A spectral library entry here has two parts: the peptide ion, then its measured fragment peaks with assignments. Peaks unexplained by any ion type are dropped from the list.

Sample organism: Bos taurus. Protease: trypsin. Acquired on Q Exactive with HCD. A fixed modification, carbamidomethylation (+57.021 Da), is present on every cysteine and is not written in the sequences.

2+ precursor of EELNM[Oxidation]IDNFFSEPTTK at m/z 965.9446
<peaks>
mz:446.261 ab:999 = y4
mz:1185.545 ab:577 = y10
mz:662.332 ab:486 = y6
mz:615.245 ab:430 = b5-H2O
mz:1298.618 ab:336 = y11
mz:809.404 ab:325 = y7
mz:259.092 ab:249 = b2
mz:616.236 ab:191 = b5-NH3
mz:575.300 ab:190 = y5
mz:468.210 ab:150 = b4-H2O
mz:1070.524 ab:149 = y9
mz:557.297 ab:127 = y5-H2O
mz:248.162 ab:119 = y2
</peaks>
ID confidence: confident, 99%